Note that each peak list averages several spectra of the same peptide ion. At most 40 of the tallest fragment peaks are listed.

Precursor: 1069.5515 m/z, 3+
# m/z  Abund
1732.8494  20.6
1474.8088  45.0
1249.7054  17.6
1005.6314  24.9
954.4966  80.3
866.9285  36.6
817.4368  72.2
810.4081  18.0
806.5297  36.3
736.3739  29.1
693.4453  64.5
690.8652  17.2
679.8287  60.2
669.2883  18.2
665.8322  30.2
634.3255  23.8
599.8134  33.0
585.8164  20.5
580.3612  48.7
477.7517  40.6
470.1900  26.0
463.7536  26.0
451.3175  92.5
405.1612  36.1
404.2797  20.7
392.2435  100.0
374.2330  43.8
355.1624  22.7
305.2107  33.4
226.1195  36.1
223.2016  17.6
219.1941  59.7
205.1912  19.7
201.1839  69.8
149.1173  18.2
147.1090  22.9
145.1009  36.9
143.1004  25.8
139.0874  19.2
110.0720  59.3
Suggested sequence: [+304.2054]-SPVNDHPFC[+57.0215]LFNPQEDAQILEK[+304.2054]
How sure: confident, 99%
Matched intensity: 68%; Backbone bonds with an ion: 13 of 21; Protein's organism: Escherichia coli
Peak annotations: 451.3175 (y1), 580.3612 (y2), 693.4453 (y3), 806.5297 (y4), 1005.6314 (y6), 1249.7054 (y8), 1474.8088 (y10), 392.2435 (b1), 817.4368 (b5), 954.4966 (b6), 477.7517 (b6^2+), 599.8134 (b8^2+), 679.8287 (b9^2+), 736.3739 (b10^2+), 1732.8494 (b12), 866.9285 (b12^2+), 226.1195 (internal PQ), 355.1624 (internal PQE), 405.1612 (internal PFC[+57.0215]), 470.1900 (internal PQED), 669.2883 (internal PQEDAQ), 110.0720 (H immonium), 305.2107 (tag ion)

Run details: In terms of species, the sample is from Escherichia coli. Which fragmentation method? HCD.